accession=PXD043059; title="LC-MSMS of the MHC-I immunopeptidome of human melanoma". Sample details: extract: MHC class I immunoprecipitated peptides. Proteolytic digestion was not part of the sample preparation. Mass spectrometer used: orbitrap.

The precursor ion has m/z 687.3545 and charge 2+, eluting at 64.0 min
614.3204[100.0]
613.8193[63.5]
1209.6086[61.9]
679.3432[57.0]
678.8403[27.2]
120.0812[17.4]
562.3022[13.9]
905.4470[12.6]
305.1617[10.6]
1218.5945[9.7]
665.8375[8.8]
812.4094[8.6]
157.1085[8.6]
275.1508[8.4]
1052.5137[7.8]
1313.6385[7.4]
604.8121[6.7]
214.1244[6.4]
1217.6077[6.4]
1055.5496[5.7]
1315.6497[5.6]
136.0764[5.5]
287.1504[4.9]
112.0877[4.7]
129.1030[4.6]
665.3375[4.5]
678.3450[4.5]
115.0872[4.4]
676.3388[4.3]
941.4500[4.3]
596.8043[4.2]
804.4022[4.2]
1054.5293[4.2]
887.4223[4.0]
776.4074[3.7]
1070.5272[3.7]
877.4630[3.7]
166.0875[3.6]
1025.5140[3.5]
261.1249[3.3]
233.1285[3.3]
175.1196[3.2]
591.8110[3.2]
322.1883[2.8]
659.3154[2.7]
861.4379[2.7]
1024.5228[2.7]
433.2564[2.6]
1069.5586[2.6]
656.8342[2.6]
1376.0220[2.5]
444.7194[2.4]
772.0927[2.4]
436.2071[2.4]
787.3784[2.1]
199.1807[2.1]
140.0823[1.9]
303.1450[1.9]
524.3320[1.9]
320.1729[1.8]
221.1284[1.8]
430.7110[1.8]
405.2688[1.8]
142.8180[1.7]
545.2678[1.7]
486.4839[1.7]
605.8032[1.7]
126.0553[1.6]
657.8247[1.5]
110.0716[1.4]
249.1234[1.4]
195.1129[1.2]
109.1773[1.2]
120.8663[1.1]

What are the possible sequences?
RYLENQTFRF
ID confidence: 99%

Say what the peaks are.
112.0877 is R-NH3 immonium | 120.0812 is F immonium | 136.0764 is Y immonium | 166.0875 is y1 | 303.1450 is b2-NH3 | 305.1617 is y2-NH3 | 320.1729 is b2 | 322.1883 is y2 | 405.2688 is a3 | 433.2564 is b3 | 444.7194 is b7-NH3++ | 545.2678 is b4-NH3 | 562.3022 is b4 | 604.8121 is b9++ | 659.3154 is b5-NH3 | 676.3388 is b5 | 678.3450 is parent-H2O++ | 678.8403 is parent-NH3++ | 776.4074 is a6 | 787.3784 is b6-NH3 | 804.4022 is b6 | 812.4094 is y6 | 887.4223 is b7-H2O | 905.4470 is b7 | 941.4500 is y7 | 1024.5228 is a8 | 1052.5137 is b8 | 1054.5293 is y8 | 1217.6077 is y9

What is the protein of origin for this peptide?
Kinesin-like protein KIF2A (KIF2A, O00139), residues 267 to 276.

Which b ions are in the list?
b2, b3, b4, b5, b6, b7, b8 and b9.

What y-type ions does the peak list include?
y1, y2, y6, y7, y8 and y9.

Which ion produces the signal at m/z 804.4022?
You are looking at b6 at m/z 804.4022, which corresponds to the first 6 residues (RYLENQ), charge 1+.